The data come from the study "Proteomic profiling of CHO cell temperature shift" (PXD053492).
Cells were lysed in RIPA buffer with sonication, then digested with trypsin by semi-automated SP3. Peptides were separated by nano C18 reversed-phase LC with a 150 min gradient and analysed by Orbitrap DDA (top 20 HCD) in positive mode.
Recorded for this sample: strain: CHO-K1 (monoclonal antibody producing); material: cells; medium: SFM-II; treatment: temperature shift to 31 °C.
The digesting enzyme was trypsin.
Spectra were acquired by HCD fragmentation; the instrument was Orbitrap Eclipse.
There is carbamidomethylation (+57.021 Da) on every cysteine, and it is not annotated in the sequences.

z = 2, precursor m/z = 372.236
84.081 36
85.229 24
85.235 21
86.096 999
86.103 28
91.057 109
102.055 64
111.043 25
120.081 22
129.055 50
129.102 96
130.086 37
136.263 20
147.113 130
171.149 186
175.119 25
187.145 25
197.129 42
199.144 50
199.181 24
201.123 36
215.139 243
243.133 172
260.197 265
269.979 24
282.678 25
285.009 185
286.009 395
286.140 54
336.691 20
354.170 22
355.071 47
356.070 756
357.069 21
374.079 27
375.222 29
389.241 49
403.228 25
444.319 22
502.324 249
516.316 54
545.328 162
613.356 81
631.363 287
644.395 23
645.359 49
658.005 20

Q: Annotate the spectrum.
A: 84.08 = imm(K-17), 86.10 = imm(L/I), 129.10 = y1-18, 130.09 = y1-17, 147.11 = y1, 171.15 = a2, 199.14 = b2, 260.20 = y2, 286.14 = internal GID, 375.22 = y3, 545.33 = y5, 644.40 = y6

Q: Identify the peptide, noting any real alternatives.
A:
1. VVGIDLK 95%

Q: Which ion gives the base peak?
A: For m/z 86.096, the assignment is imm(L/I): the immonium ion of leucine or isoleucine.

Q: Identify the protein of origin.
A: Ferroptosis suppressor protein 1 (Aifm2, A0A9J7F115), residues 107 to 113 (other genes whose proteins hold it: 1).

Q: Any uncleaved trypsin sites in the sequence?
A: Count: 0.